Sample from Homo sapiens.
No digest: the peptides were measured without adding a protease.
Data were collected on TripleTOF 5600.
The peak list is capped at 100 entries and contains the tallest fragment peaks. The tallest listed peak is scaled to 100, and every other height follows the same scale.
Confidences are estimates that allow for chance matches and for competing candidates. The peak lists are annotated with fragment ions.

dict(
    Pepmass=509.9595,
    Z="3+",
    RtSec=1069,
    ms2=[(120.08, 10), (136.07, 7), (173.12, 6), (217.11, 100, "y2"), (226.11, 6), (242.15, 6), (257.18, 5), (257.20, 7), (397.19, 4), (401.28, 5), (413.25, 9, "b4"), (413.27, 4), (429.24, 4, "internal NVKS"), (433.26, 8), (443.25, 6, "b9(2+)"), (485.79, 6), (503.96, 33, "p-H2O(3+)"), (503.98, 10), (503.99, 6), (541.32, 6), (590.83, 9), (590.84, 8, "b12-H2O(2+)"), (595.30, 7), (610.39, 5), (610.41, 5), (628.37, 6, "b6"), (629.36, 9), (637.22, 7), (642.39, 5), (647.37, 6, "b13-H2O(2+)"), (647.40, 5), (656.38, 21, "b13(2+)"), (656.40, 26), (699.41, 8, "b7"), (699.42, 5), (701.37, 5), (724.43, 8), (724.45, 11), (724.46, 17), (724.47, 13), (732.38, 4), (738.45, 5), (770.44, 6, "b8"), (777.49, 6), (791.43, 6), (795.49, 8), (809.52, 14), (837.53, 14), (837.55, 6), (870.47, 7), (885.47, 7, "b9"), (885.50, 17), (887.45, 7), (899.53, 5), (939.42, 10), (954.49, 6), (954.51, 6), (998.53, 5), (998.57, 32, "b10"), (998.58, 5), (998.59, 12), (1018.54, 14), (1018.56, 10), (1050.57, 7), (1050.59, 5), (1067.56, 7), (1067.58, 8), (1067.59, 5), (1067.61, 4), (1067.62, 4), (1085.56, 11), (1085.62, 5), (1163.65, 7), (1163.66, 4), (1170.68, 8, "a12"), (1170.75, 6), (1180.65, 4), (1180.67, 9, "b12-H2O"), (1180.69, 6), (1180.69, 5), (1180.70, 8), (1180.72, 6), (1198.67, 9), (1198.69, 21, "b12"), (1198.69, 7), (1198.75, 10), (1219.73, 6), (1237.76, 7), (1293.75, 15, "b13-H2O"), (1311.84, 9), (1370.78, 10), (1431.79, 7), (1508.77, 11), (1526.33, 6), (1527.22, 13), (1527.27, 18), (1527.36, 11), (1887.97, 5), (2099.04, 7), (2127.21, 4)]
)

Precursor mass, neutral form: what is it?
Computed: 1526.857 Da. Method: (m/z − 1.00728) × 3.

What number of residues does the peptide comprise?
Residue count: 15.

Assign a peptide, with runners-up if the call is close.
KANVKSAADLISLPT (prob. 0.99)

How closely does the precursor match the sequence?
Calc. m/z 509.9629, error -6.6 ppm.

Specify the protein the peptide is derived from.
EF-hand calcium-binding domain-containing protein 14 (EFCAB14, O75071), residues 172 to 186.